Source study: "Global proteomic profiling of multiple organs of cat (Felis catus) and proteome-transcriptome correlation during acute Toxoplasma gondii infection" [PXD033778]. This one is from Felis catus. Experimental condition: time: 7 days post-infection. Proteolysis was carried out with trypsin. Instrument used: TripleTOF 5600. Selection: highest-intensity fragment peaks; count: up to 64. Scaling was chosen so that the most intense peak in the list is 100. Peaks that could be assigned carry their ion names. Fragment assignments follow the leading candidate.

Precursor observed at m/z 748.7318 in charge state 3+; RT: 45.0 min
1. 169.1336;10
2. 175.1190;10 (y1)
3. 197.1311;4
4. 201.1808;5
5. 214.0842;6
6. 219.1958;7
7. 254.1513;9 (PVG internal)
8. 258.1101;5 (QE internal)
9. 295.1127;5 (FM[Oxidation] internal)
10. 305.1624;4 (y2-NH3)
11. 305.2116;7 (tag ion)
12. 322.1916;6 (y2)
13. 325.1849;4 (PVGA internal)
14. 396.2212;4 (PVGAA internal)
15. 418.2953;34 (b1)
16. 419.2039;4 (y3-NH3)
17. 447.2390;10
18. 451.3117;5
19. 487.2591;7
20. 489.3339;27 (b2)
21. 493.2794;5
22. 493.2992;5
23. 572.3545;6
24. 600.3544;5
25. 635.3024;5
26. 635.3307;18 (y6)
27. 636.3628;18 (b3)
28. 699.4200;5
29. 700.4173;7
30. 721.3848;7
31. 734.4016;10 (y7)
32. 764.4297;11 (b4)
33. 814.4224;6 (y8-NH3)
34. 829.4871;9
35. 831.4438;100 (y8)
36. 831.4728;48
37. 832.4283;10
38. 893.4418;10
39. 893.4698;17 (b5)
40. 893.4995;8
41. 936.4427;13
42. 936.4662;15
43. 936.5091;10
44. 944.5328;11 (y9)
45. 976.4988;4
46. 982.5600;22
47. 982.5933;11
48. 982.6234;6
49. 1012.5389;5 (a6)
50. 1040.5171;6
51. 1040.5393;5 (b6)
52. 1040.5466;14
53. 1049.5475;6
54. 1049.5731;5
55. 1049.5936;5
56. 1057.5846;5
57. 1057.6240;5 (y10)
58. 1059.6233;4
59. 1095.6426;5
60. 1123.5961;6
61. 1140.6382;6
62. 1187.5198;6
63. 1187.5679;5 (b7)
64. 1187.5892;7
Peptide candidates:
1. [iTRAQ8plex]-LAM[Oxidation]QEFM[Oxidation]ILPVGAANFR - high
PTMs: an iTRAQ 8-plex tag on the N-terminus, oxidation on M3 and oxidation on M7
Formula: C94[13C]7H162N25[15N]O27S2
Calculated mass: 2243.1749 Da
Mass error: -0.6 ppm
Matched intensity: 50%
Cleavages seen: 13 of 16
Protein: phosphopyruvate hydratase (ENO1, A0ABI8AHC4)
Position in protein: 163-179
Species: Felis catus
Measured neutral mass: 2243.174 Da
Order not shown by the fragments: G12-N15